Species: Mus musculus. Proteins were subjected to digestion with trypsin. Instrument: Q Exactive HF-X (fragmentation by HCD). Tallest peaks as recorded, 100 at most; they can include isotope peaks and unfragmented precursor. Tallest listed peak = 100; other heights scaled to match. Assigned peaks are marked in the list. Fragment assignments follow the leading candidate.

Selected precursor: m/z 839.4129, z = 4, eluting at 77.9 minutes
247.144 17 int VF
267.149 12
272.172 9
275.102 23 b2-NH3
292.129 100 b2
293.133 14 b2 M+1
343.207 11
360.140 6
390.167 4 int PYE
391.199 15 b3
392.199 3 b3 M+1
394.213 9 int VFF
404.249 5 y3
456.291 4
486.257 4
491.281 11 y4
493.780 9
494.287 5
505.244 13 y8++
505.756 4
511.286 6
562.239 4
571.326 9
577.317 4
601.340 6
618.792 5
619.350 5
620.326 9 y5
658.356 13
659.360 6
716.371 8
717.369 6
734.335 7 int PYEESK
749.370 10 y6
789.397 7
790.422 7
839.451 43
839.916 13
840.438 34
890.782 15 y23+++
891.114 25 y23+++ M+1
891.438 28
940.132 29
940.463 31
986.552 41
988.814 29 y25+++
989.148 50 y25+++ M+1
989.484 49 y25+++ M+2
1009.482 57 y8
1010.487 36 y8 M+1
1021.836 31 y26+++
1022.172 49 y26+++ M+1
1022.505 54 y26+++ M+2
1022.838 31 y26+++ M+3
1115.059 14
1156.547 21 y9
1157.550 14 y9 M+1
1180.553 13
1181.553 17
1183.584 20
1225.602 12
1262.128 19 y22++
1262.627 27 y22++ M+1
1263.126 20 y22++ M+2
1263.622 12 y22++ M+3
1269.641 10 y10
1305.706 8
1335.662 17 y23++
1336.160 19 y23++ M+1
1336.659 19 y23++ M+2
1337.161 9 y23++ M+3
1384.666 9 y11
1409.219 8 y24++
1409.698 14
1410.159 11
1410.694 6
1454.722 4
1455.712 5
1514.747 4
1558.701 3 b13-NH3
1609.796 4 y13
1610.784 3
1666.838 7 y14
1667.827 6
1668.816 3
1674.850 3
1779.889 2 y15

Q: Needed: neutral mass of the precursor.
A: The calculation (m/z − 1.00728) × 4 returns 3353.622 Da.

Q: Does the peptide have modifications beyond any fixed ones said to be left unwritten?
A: No reportable modification.

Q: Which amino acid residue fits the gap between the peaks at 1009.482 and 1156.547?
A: Here the gap is 147.065, a match for phenylalanine (F) with its residue mass of 147.068.

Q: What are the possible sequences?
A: YQVFFFGTHETAFLGPKDLFPYEESKEK - 99%

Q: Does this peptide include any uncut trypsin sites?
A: Yes: after K17 and K26 (2 in all).

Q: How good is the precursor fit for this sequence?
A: Expected m/z 839.4144; deviation -1.8 ppm.

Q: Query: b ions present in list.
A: b2 and b3.